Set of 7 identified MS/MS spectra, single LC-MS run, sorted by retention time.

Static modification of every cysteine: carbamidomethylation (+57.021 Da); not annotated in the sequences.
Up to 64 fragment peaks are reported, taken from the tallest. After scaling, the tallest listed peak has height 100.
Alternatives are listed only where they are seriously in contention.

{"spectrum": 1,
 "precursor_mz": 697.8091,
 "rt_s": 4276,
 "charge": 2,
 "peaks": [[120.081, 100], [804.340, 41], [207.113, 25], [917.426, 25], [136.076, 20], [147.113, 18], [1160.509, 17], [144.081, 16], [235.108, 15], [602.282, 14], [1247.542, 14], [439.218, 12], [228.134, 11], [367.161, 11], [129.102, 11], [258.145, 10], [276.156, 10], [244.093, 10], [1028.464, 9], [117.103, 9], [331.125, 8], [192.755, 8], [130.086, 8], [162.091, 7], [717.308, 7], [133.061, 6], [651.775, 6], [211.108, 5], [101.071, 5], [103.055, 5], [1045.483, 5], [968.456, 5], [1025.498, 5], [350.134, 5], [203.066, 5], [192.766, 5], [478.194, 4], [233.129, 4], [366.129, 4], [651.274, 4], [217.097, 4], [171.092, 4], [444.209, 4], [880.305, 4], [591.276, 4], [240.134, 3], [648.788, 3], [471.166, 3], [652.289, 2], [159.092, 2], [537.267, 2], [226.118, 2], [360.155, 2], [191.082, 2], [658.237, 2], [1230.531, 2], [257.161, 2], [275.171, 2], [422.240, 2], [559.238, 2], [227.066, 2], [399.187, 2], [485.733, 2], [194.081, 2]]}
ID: FSDQLSDYYEK [99%]
Mods: none | Precursor mass error: -0.1 ppm | Backbone bonds with an ion: 10 of 10 | Taxon: Homo sapiens | Stretches of unproven order: none
Assigned peaks: Imm-Q (101.071); Imm-F (120.081); y1-H2O (129.102); y1-NH3 (130.086); Imm-Y (136.076); y1 (147.113); int SD (203.066); a2 (207.113); b2-H2O (217.097); b2 (235.108); int DQ (244.093); y2-H2O (258.145); y2 (276.156); int SDQ (331.125); b3 (350.134); int SDY (366.129); y3 (439.218); int SDQL (444.209); b4 (478.194); b5 (591.276); y4 (602.282); y5 (717.308); y6 (804.340); y7 (917.426); y8-NH3 (1028.464); y8 (1045.483); y9 (1160.509); y10 (1247.542)

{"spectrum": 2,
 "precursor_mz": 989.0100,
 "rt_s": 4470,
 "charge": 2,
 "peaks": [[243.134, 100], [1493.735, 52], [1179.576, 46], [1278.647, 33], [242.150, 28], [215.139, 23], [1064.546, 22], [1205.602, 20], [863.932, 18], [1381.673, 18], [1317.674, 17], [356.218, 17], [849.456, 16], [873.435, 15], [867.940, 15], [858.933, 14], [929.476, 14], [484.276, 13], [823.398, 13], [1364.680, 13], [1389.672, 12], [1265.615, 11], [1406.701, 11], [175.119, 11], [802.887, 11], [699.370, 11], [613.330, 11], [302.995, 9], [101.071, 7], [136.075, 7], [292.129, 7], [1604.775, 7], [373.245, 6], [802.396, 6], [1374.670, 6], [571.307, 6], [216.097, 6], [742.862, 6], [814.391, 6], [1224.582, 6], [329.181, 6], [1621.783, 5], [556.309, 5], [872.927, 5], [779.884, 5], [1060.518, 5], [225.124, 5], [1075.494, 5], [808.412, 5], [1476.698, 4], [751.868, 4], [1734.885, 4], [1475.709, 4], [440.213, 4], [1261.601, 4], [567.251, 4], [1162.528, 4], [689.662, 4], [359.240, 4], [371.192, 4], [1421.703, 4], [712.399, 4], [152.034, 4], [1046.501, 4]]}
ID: LEIQSQVDSQHVGHSVLT [90%]
Mods: none | Precursor mass error: +4.6 ppm | Backbone bonds with an ion: 15 of 17 | Taxon: Homo sapiens | Stretches of unproven order: L1-E2, S9-Q10
Assigned peaks: Imm-Q (101.071); a2 (215.139); int QS (216.097); b2-H2O (225.124); int IQ (242.150); b2 (243.134); int IQS (329.181); b3 (356.218); int EIQ (371.192); b4 (484.276); y5 (556.309); b5 (571.307); y6 (613.330); b6 (699.370); y7 (712.399); b14++ (779.884); y15-H2O++ (802.396); y15-NH3++ (802.887); b15-H2O++ (814.391); b15++ (823.398); y8 (849.456); y16-H2O++ (858.933); b16-H2O++ (863.932); y16++ (867.940); b16++ (872.927); b17++ (929.476); y10 (1064.546); y11 (1179.576); b11 (1265.615); y12 (1278.647); b12 (1364.680); y13-NH3 (1389.672); y13 (1406.701); b13 (1421.703); y14-NH3 (1476.698); y14 (1493.735); y15-NH3 (1604.775); y15 (1621.783); y16 (1734.885)

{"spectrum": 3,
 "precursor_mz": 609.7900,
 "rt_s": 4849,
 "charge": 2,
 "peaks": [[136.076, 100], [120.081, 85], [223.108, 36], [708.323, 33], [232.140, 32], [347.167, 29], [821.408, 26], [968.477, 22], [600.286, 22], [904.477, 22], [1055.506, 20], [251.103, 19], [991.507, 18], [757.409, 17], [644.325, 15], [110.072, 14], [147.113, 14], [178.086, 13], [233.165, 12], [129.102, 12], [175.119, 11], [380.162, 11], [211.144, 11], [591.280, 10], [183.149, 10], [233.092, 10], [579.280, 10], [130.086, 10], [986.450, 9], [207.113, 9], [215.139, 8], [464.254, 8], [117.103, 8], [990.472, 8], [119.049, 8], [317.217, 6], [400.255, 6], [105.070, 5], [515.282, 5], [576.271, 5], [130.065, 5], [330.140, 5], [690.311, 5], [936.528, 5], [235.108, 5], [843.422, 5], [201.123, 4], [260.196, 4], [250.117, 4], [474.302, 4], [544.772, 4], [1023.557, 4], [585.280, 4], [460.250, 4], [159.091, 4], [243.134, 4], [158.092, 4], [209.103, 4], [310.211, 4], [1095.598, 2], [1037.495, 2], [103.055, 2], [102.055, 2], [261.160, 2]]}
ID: YSFLEDM[Oxidation]GLK [99%]
Mods: oxidation on M7 | Precursor mass error: +1.3 ppm | Backbone bonds with an ion: 9 of 9 | Taxon: Homo sapiens | Stretches of unproven order: none
Assigned peaks: Imm-E (102.055); Imm-F (120.081); y1-H2O (129.102); y1-NH3 (130.086); Imm-Y (136.076); y1 (147.113); int SF-CO (207.113); int LE-CO (215.139); a2 (223.108); b2-H2O (233.092); int FL-CO (233.165); int SF (235.108); int LE (243.134); b2 (251.103); y2 (260.196); int FL (261.160); y3 (317.217); b3-H2O (380.162); y4-CH4SO (400.255); y4 (464.254); y5-CH4SO (515.282); y5 (579.280); y6-CH4SO (644.325); y6-H2O (690.311); y6 (708.323); y7-CH4SO (757.409); y7 (821.408); y8-CH4SO (904.477); y8 (968.477); y9-CH4SO (991.507); y9-H2O (1037.495); y9 (1055.506)

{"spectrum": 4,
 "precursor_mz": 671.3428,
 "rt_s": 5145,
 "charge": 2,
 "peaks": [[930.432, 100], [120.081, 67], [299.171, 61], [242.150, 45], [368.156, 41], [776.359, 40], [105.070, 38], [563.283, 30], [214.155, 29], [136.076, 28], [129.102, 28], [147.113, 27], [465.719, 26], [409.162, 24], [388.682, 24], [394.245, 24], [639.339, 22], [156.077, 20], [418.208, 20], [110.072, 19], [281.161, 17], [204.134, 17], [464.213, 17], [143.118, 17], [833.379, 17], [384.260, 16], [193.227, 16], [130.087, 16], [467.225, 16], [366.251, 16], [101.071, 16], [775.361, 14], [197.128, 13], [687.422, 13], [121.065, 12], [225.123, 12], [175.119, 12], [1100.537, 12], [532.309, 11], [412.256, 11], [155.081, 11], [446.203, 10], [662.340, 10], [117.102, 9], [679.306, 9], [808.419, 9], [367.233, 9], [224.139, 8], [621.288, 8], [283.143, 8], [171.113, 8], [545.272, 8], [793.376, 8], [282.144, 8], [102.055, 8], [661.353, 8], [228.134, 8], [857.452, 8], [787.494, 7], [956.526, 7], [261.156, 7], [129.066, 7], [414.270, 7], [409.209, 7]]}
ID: QLGLPGPPDVPDH [99%]
Mods: none | Precursor mass error: -1.1 ppm | Backbone bonds with an ion: 9 of 12 | Taxon: Homo sapiens | Stretches of unproven order: Q1-L2, P8-D9, P11-D12
Assigned peaks: a1 (101.071); Imm-H (110.072); int LG-CO (143.118); int PG (155.081); y1 (156.077); int LG (171.113); int VP (197.128); a2 (214.155); b2-H2O (224.139); b2-NH3 (225.123); b2 (242.150); b3-H2O (281.161); b3-NH3 (282.144); b3 (299.171); y3 (368.156); a4 (384.260); y7++ (388.682); b4-H2O (394.245); int PPDV (409.209); b4 (412.256); int PGPPD (464.213); y9++ (465.719); y4 (467.225); int PGPPDV (563.283); int PPDVPD (621.288); precursor-H2O++ (662.340); y6 (679.306); y7 (776.359); y8 (833.379); b9-H2O (857.452); y9 (930.432); b10-H2O (956.526); y11 (1100.537)

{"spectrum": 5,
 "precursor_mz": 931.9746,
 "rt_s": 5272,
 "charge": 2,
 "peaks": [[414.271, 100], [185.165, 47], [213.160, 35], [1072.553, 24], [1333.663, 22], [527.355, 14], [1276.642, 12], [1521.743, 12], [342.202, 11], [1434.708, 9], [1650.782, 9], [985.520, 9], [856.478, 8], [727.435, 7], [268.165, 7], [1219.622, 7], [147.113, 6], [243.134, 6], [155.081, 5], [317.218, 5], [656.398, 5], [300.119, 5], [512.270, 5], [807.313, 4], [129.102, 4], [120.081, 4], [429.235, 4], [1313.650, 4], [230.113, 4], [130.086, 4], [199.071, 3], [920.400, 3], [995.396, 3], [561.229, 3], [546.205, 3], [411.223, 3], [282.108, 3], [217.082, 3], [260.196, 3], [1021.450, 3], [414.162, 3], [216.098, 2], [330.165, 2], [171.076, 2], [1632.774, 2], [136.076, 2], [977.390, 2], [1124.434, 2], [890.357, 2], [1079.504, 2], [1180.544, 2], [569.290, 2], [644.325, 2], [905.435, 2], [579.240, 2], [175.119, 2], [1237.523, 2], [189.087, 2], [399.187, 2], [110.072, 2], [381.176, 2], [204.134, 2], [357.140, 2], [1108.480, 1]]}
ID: VIESTGGFSEEAEIPGIK [99%]
Mods: none | Precursor mass error: +2.0 ppm | Backbone bonds with an ion: 16 of 17 | Taxon: Homo sapiens | Stretches of unproven order: V1-I2
Assigned peaks: Imm-F (120.081); y1-H2O (129.102); y1-NH3 (130.086); y1 (147.113); int PG (155.081); int ST-H2O (171.076); a2 (185.165); int ST (189.087); int ES-H2O (199.071); b2 (213.160); int TGG (216.098); int ES (217.082); int IE (243.134); y2 (260.196); int IPG (268.165); y3 (317.218); int IES (330.165); b3 (342.202); b4-H2O (411.223); y4 (414.271); b4 (429.235); b5-H2O (512.270); y5 (527.355); b6-H2O (569.290); b7 (644.325); y6 (656.398); y7 (727.435); y8 (856.478); y9 (985.520); y10 (1072.553); y11 (1219.622); y12 (1276.642); y13 (1333.663); y14 (1434.708); y15 (1521.743); y16-H2O (1632.774); y16 (1650.782)

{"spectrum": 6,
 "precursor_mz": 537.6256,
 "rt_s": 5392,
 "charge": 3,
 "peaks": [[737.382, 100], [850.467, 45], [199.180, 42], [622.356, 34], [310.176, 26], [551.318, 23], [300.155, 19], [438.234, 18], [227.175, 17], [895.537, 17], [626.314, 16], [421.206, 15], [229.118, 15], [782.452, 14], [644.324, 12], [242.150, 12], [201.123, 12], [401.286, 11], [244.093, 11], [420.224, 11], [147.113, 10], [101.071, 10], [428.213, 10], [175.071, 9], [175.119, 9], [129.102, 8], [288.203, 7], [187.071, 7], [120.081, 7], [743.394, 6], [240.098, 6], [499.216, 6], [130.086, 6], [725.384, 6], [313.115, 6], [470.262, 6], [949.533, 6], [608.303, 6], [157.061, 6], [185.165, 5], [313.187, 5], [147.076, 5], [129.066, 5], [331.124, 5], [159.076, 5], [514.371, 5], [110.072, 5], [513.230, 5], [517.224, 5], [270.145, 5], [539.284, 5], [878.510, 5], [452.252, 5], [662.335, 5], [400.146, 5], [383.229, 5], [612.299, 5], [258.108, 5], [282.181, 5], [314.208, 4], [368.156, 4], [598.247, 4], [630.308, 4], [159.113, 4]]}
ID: LLSSSSSVIDALQYK [99%]
Mods: none | Precursor mass error: -0.8 ppm | Backbone bonds with an ion: 10 of 14 | Taxon: Homo sapiens | Stretches of unproven order: none
Assigned peaks: Imm-Q (101.071); y1-H2O (129.102); y1-NH3 (130.086); y2-NH3++ (147.076); y1 (147.113); int SS-H2O (157.061); int DA-CO (159.076); int SS (175.071); int DA (187.071); a2 (199.180); int LS (201.123); b2 (227.175); int ID (229.118); int LQ (242.150); int IDA (300.155); y2 (310.176); int ALQ (313.187); b3 (314.208); b4-H2O (383.229); y3-H2O (420.224); y3-NH3 (421.206); int DALQ (428.213); y3 (438.234); b5-H2O (470.262); y4 (551.318); y5 (622.356); b7-H2O (644.324); b7 (662.335); y6 (737.382); b8-H2O (743.394); y7 (850.467); y8 (949.533)

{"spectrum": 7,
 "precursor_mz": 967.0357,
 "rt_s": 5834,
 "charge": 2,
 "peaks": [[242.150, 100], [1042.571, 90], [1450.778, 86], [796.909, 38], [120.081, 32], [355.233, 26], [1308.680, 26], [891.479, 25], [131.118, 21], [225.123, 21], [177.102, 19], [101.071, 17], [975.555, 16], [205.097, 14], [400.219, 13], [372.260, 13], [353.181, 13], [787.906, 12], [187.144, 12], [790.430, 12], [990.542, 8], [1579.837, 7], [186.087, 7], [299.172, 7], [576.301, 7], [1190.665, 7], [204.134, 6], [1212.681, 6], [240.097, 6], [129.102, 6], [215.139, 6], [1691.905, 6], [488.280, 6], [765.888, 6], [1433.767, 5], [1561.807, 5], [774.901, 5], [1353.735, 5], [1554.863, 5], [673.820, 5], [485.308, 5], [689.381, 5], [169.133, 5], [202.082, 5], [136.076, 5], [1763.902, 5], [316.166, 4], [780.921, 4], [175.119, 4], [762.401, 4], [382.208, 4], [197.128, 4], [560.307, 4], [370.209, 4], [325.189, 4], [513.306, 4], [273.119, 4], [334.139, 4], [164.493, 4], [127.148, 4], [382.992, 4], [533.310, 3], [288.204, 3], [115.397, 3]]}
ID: LQLQPYSLVTTLNSDLK [99%]
Mods: none | Precursor mass error: +0.0 ppm | Backbone bonds with an ion: 10 of 16 | Taxon: Homo sapiens | Stretches of unproven order: L1-Q2, S7-L8, N13-K17
Assigned peaks: Imm-Q (101.071); y1-H2O (129.102); Imm-Y (136.076); b2-NH3 (225.123); b2 (242.150); b3 (355.233); int QLQ (370.209); int PYSLV (560.307); y5 (576.301); y6 (689.381); y14-H2O++ (780.921); y7 (790.430); y8 (891.479); y9 (990.542); y11 (1190.665); y12 (1353.735); y13-NH3 (1433.767); y13 (1450.778); y14-NH3 (1561.807); y15 (1691.905)

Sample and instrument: The sample was taken from Homo sapiens. Development of a rapid single-run LC-MS workflow (plasma proteome profiling) to quantify hundreds of plasma proteomes, including from finger-prick blood, with 20 min gradients. Runs include reproducibility replicates, repeated sampling of individuals over days and times of day, serum from individuals over time, dilution and contamination tests, and pre-fractionated plasma for a deep reference proteome. Conditions of this sample: extract: depleted plasma, basic reversed-phase peptide fraction; fraction: 6. Fragmentation = HCD.